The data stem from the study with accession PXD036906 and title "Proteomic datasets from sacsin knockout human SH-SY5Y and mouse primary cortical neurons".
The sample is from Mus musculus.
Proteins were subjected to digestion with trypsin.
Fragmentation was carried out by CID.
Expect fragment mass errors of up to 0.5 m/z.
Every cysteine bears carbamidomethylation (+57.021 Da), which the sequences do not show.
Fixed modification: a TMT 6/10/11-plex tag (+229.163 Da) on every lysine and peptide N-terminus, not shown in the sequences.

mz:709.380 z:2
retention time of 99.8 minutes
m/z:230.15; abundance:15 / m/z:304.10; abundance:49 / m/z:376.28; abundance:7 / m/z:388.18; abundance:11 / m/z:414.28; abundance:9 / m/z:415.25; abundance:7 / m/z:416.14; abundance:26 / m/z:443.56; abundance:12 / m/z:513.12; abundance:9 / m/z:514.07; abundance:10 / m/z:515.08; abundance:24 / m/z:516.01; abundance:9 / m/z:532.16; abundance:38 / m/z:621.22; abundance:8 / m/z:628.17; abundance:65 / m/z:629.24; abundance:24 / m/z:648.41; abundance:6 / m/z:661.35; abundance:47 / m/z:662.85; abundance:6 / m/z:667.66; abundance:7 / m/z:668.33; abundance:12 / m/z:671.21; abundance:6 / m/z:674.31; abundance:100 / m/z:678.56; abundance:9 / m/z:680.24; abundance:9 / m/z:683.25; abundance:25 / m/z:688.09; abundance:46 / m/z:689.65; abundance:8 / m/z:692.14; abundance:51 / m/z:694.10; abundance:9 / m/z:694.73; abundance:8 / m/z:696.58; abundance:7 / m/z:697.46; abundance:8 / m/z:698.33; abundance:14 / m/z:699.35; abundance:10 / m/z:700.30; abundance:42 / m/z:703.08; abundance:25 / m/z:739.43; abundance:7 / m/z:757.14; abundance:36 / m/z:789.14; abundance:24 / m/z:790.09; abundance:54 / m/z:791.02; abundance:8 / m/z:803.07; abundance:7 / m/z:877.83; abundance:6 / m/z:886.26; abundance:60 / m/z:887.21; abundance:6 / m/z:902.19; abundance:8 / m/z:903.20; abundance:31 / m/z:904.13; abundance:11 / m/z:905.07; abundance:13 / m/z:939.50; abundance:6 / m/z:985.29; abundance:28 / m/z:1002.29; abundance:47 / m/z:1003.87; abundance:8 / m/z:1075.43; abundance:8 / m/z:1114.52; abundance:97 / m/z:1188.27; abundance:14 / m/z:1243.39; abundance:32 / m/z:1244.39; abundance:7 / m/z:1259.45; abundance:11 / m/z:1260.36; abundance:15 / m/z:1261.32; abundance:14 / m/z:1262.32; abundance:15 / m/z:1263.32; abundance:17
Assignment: WVLEEVEER (very high, 99%)
PTMs: only the fixed ones
Molecular formula: C61[13C]4H101N14[15N]O20
Intensity explained: 56%
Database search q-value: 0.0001
Taxon: Mus musculus
Precursor neutral mass: 1416.745 Da
Order not fixed by the main ion series: none
Fragment matches: b7 (1114.52); b3 (628.17); b5 (886.26); y6 (790.09); y2 (304.10); y8 (1002.29); y5 (661.35); precursor-H2O^2+ (700.30); y4 (532.16); b4 (757.14); b8 (1243.39); y7 (903.20); b6 (985.29); b1 (416.14); b3 iso1 (629.24); b2 (515.08); a1 (388.18); y7 iso1 (904.13); y4-H2O (514.07); b2 iso1 (516.01); y6 iso1 (791.02); b4-H2O (739.43); b8 iso1 (1244.39); b5 iso1 (887.21)